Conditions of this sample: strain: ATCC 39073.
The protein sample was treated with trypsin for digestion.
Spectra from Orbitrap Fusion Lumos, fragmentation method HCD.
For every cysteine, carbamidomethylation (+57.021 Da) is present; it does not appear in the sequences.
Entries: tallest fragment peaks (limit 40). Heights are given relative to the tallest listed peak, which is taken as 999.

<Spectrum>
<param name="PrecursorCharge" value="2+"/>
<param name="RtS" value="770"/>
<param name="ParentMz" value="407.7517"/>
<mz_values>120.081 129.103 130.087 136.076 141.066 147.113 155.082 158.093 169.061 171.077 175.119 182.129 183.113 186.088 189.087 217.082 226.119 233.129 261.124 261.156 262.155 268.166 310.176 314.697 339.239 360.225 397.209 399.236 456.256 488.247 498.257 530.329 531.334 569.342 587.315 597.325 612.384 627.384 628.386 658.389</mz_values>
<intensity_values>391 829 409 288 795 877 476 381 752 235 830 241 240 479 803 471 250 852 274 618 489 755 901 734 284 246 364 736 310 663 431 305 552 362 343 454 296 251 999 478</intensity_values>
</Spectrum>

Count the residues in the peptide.
The peptide has 7 residues.

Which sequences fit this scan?
RGELLAR - 0.90

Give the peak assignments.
[(175.119, "y1"), (399.236, "parent-NH3 2+"), (658.389, "y6"), (158.093, "y1-NH3"), (569.342, "b5"), (456.256, "b4")]

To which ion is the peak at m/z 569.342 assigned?
The ion observed at m/z 569.342 is b5. It represents the first 5 residues (RGELL), charge 1+.